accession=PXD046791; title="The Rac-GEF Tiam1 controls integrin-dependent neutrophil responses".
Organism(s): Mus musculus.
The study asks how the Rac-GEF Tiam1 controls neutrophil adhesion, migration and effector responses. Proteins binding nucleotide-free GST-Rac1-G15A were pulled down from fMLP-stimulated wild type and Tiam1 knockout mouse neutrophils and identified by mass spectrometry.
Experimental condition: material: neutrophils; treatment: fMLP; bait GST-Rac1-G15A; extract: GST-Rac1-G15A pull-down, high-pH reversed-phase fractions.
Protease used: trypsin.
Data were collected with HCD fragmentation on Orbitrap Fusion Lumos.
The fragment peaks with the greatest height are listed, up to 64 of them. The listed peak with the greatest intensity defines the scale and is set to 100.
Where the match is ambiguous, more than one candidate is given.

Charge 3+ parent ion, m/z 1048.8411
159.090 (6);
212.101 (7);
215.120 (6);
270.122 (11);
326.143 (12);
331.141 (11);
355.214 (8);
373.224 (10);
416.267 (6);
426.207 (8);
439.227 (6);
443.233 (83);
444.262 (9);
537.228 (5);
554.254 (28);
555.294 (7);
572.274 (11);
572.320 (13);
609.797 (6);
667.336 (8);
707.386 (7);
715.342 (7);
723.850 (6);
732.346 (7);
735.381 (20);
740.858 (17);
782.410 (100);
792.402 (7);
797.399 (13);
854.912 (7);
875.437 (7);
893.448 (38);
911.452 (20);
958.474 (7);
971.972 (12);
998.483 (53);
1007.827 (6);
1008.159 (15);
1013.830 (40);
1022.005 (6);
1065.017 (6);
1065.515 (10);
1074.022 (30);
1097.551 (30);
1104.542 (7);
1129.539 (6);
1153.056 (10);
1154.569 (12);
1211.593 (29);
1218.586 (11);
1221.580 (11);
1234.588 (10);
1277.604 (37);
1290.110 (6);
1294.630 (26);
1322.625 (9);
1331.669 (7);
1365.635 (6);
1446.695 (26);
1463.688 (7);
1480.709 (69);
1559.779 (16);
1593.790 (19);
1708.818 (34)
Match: unidentified
Measured neutral mass: 3143.501 Da